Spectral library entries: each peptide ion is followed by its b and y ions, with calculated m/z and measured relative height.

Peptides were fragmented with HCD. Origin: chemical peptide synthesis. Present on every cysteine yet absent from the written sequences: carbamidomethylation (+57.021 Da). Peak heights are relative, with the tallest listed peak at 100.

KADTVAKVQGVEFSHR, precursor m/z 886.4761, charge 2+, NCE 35
pk 175.119 42.0 "y1"
pk 200.139 20.0 "b2"
pk 312.178 10.0 "y2"
pk 315.166 29.0 "b3"
pk 399.210 14.0 "y3"
pk 416.214 12.0 "b4"
pk 480.238 4.0 "y8++"
pk 515.282 23.0 "b5"
pk 546.278 29.0 "y4"
pk 586.320 20.0 "b6"
pk 593.820 7.0 "y10++"
pk 629.339 8.0 "y11++"
pk 675.321 17.0 "y5"
pk 678.873 2.0 "y12++"
pk 714.414 16.0 "b7"
pk 729.397 9.0 "y13++"
pk 774.389 8.0 "y6"
pk 786.910 6.0 "y14++"
pk 813.483 15.0 "b8"
pk 822.429 7.0 "y15++"
pk 831.411 54.0 "y7"
pk 959.469 70.0 "y8"
pk 1058.538 100.0 "y9"
pk 1097.631 3.0 "b11"
pk 1186.633 61.0 "y10"
pk 1226.674 2.0 "b12"
pk 1257.670 86.0 "y11"
pk 1356.738 17.0 "y12"
pk 1457.786 10.0 "y13"
pk 1572.813 4.0 "y14"
pk 1597.833 3.0 "b15"
pk 1643.850 3.0 "y15"

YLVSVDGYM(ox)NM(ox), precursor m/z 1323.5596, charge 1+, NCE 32
pk 277.155 65.0 "b2"
pk 280.096 70.0 "y2"
pk 376.223 16.0 "b3"
pk 427.132 100.0 "y3"
pk 463.255 17.0 "b4"
pk 590.195 30.0 "y4"
pk 647.216 20.0 "y5"
pk 762.243 24.0 "y6"
pk 948.344 10.0 "y8"

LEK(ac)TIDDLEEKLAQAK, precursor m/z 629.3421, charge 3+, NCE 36
pk 147.113 100.0 "y1"
pk 218.150 58.0 "y2"
pk 243.134 89.0 "b2"
pk 346.208 23.0 "y3"
pk 413.239 65.0 "b3"
pk 417.246 83.0 "y4"
pk 515.301 22.0 "y9++"
pk 530.330 83.0 "y5"
pk 572.814 13.0 "y10++"
pk 630.328 53.0 "y11++"
pk 658.425 72.0 "y6"
pk 686.870 49.0 "y12++"
pk 737.393 60.0 "y13++"
pk 787.467 68.0 "y7"
pk 822.446 49.0 "y14++"
pk 916.510 73.0 "y8"
pk 1144.621 20.0 "y10"
pk 1259.648 78.0 "y11"
pk 1372.732 22.0 "y12"

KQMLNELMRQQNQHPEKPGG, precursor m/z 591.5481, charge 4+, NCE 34
pk 133.061 2.5 "y2"
pk 230.114 65.0 "y3"
pk 244.129 2.5 "y5++"
pk 257.161 6.2 "b2"
pk 292.656 28.8 "y6++"
pk 358.208 27.5 "y4"
pk 361.185 11.3 "y7++"
pk 482.236 2.5 "y9++"
pk 487.251 10.0 "y5"
pk 501.285 3.8 "b4"
pk 540.607 5.0 "y14+++"
pk 548.277 3.8 "b13+++"
pk 572.802 5.0 "b9++"
pk 584.304 100.0 "y6"
pk 615.328 3.8 "b5"
pk 621.636 13.8 "y16+++"
pk 636.831 5.0 "b10++"
pk 659.330 26.3 "y17+++"
pk 669.328 5.0 "b16+++"
pk 688.345 7.5 "y12++"
pk 700.860 5.0 "b11++"
pk 703.011 42.5 "y18+++"
pk 721.363 10.0 "y7"
pk 744.371 10.0 "b6"
pk 745.697 7.5 "y19+++"
pk 753.865 15.0 "y13++"
pk 757.882 20.0 "b12++"
pk 810.407 13.8 "y14++"
pk 821.911 18.8 "b13++"
pk 874.928 13.8 "y15++"
pk 890.441 5.0 "b14++"
pk 931.950 32.5 "y16++"
pk 988.495 20.0 "b8"
pk 1144.573 3.8 "b19++"

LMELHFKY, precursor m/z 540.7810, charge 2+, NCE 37
pk 182.081 100.0 "y1"
pk 245.132 81.0 "b2"
pk 297.655 7.0 "y4++"
pk 310.176 90.0 "y2"
pk 354.197 6.0 "y5++"
pk 374.174 51.0 "b3"
pk 457.245 60.0 "y3"
pk 484.239 33.0 "y7++"
pk 487.258 3.0 "b4"
pk 594.303 88.0 "y4"
pk 624.317 13.0 "b5"
pk 707.388 39.0 "y5"
pk 771.386 10.0 "b6"
pk 836.430 59.0 "y6"
pk 967.471 50.0 "y7"

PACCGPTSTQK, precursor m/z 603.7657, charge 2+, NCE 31
pk 147.113 32.0 "y1"
pk 169.097 56.0 "b2"
pk 275.171 15.0 "y2"
pk 329.128 50.0 "b3"
pk 376.219 15.0 "y3"
pk 463.251 14.0 "y4"
pk 489.158 22.0 "b4"
pk 519.721 45.0 "y9++"
pk 546.180 10.0 "b5"
pk 555.239 9.0 "y10++"
pk 661.352 37.0 "y6"
pk 718.373 69.0 "y7"
pk 744.280 12.0 "b7"
pk 878.404 62.0 "y8"
pk 1038.434 100.0 "y9"
pk 1060.419 15.0 "b10"
pk 1109.471 41.0 "y10"

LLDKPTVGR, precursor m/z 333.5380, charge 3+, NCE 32
pk 175.119 15.0 "y1"
pk 227.175 1.0 "b2"
pk 232.140 6.0 "y2"
pk 265.158 8.0 "y5++"
pk 329.206 3.0 "y6++"
pk 331.209 9.0 "y3"
pk 432.257 17.0 "y4"
pk 529.309 100.0 "y5"
pk 657.404 7.0 "y6"
pk 772.431 5.0 "y7"

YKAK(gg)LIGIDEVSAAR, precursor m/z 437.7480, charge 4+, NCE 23
pk 175.119 3.0 "y1"
pk 202.616 8.0 "y4++"
pk 246.156 9.0 "y2"
pk 252.150 4.0 "y5++"
pk 292.166 4.0 "b2"
pk 303.174 1.0 "b4++"
pk 317.193 17.0 "y3"
pk 359.716 2.0 "b5++"
pk 372.885 2.0 "b9+++"
pk 404.225 100.0 "y4"
pk 415.899 3.0 "b10+++"
pk 416.258 5.0 "b6++"
pk 444.769 3.0 "b7++"
pk 501.311 5.0 "b8++"
pk 503.294 11.0 "y5"
pk 558.824 16.0 "b9++"
pk 605.341 3.0 "b4"
pk 623.346 37.0 "b10++"
pk 632.336 3.0 "y6"
pk 672.880 4.0 "b11++"
pk 718.425 5.0 "b5"
pk 747.363 3.0 "y7"
pk 831.509 7.0 "b6"
pk 888.530 3.0 "b7"
pk 1001.614 3.0 "b8"
pk 1116.641 1.0 "b9"